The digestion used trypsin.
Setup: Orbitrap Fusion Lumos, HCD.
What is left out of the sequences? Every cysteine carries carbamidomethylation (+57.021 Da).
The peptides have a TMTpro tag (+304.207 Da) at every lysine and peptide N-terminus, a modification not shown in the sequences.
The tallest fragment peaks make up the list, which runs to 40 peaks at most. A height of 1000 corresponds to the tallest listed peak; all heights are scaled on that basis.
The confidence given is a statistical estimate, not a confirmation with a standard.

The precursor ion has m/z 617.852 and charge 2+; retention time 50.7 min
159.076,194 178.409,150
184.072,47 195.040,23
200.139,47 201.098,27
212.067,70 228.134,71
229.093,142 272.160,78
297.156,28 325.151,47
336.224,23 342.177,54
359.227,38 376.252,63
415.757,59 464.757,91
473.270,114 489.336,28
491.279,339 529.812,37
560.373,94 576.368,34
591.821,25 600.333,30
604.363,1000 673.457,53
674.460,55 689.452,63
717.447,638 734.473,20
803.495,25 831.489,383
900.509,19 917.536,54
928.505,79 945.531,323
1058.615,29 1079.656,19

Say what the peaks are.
{"376.252": "b1 +A", "491.279": "b2 +D", "604.363": "b3 +L", "717.447": "b4 +I", "831.489": "b5 +N", "945.531": "b6 +N", "1058.615": "b7 +L", "159.076": "y2-H2O", "272.160": "y3-H2O", "473.270": "b2-H2O", "928.505": "b6-NH3", "576.368": "a3", "689.452": "a4", "803.495": "a5", "917.536": "a6", "200.139": "internal IN-CO", "201.098": "internal NN-CO", "228.134": "internal IN", "229.093": "internal NN", "342.177": "internal INN"}

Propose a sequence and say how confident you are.
ADLINNLGT, 0.99

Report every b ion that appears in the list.
b1, b2, b3, b4, b5, b6 and b7.

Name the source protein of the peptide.
Heat shock protein HSP 90-alpha A2 (HSP90AA2P, Q14568), residues 101 to 109; the same sequence is also encoded elsewhere (other genes: 4).

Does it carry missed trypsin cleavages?
Missed cleavages: none.